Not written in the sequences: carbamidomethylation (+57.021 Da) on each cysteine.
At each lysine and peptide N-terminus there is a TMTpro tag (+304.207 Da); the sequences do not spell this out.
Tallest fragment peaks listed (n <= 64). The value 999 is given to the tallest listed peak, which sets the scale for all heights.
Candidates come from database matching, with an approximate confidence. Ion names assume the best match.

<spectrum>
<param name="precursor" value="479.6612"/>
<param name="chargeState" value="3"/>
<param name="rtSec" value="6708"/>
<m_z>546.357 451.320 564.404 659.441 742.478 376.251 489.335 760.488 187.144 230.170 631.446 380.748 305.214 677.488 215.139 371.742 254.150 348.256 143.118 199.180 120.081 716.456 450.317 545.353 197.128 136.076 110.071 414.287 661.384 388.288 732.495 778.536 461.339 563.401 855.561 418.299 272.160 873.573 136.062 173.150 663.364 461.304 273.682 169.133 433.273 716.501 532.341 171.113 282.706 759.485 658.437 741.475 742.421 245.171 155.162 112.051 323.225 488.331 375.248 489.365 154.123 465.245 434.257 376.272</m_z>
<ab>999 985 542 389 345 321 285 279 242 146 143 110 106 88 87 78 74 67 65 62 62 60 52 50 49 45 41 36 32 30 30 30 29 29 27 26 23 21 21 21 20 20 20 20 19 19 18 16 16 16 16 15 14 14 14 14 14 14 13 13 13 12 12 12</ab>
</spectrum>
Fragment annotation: 451.320 [y1], 564.404 [y2], 282.706 [y2++], 677.488 [y3], 778.536 [y4], 376.251 [b1], 489.335 [b2], 546.357 [b3], 659.441 [b4], 760.488 [b5], 873.573 [b6], 742.478 [b5-H2O], 855.561 [b6-H2O], 348.256 [a1], 461.339 [a2], 631.446 [a4], 732.495 [a5], 143.118 [internal LG-CO], 171.113 [internal LG], 187.144 [internal IT-CO], 197.128 [internal IT-H2O], 215.139 [internal IT], 254.150 [internal GIT-H2O], 272.160 [internal GIT], 305.214 [tag ion]
Match: ALGITLIK
Posterior probability: 99%
Mods: only the fixed ones
Calculated mass: 1435.9623 Da
Precursor error: -0.4 ppm
Matched intensity: 81%
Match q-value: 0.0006
Organism: Homo sapiens
Precursor neutral mass: 1435.962 Da

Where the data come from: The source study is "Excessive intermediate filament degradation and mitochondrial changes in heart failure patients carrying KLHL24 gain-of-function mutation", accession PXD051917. Taxonomy: Homo sapiens. The protease here was trypsin. Acquisition details: instrument Orbitrap Exploris 480, fragmentation HCD.